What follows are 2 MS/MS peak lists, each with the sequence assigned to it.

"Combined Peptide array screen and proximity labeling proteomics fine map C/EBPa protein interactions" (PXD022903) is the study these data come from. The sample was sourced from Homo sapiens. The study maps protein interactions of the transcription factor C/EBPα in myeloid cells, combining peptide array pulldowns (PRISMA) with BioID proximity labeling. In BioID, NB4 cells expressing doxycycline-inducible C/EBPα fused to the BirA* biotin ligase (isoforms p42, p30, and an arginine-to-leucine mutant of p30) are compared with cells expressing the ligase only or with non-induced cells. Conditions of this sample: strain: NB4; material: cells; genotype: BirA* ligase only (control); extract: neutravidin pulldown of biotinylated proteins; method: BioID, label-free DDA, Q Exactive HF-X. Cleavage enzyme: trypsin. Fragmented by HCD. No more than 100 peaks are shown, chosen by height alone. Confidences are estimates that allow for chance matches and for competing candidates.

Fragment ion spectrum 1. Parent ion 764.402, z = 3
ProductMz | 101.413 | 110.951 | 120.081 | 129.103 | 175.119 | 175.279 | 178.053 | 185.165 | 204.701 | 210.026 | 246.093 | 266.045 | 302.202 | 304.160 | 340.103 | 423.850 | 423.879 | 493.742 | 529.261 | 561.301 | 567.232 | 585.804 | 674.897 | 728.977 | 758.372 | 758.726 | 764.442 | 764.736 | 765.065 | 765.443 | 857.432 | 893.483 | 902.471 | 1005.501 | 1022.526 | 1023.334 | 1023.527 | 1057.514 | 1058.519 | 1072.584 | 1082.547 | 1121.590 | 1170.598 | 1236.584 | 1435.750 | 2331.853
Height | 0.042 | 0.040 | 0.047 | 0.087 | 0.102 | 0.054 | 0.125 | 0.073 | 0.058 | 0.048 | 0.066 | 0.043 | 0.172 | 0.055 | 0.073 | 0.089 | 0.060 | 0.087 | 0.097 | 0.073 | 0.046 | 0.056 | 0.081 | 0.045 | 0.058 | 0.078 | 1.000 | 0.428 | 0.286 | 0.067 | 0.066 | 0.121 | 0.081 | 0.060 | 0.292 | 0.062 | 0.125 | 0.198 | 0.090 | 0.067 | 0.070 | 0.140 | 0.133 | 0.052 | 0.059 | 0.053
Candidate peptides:
- KSDLEANVEALVEESNFLKR [90%]
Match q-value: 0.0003
Fragment ions: 1022.526 (y8), 1057.514 (b10), 1121.590 (y9), 1170.598 (b11), 1023.527 (y8+i), 893.483 (y7), 175.119 (y1), 529.261 (b10(2+)), 1058.519 (b10+i), 493.742 (b9(2+)), 758.726 (prec-17(3+)), 561.301 (y9(2+)), 857.432 (b8), 1005.501 (y8-17), 758.372 (b7), 585.804 (b11(2+)), 120.081 (immonium F)

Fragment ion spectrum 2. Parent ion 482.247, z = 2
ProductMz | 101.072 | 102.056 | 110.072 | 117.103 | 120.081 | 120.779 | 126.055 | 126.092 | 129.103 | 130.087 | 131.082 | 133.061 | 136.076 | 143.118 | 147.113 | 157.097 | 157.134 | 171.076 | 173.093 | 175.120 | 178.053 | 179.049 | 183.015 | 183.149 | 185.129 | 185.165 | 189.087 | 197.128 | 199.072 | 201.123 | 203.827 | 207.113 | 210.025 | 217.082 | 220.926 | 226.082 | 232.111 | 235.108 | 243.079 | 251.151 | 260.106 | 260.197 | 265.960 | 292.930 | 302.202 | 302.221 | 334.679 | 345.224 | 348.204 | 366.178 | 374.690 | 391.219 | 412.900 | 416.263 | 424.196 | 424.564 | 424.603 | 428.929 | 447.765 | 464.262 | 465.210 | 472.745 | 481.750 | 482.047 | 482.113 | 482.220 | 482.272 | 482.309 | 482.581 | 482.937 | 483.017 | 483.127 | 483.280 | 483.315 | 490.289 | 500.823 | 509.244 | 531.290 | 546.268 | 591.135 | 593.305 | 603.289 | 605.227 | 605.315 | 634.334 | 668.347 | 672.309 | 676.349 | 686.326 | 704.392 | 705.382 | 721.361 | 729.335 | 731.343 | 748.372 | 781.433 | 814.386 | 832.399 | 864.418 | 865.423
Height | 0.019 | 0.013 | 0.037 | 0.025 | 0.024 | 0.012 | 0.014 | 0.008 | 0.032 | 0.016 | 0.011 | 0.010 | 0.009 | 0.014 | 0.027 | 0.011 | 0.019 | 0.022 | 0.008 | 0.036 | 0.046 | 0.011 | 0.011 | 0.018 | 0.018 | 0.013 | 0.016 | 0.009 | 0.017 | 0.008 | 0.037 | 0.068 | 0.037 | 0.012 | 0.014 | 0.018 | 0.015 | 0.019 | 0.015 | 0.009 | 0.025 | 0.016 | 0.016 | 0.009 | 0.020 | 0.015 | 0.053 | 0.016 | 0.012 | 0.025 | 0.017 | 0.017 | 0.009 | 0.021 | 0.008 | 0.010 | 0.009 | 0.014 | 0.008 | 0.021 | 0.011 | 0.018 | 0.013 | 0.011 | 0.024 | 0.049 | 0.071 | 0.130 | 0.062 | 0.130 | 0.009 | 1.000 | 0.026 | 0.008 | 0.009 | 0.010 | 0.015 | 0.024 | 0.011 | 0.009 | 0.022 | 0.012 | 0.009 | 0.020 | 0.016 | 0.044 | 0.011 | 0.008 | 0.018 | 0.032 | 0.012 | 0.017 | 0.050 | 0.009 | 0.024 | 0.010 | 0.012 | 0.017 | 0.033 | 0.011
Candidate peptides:
- VC[Carbamidomethyl]VDTEIK [90%]
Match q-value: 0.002
Fragment ions: 864.418 (y7), 704.392 (y6), 129.103 (y1-18), 147.113 (y1), 260.106 (b2), 605.315 (y5), 130.087 (y1-17), 260.197 (y2), 232.111 (a2), 102.056 (immonium E), 865.423 (y7+i), 490.289 (y4), 424.196 (y7-17(2+))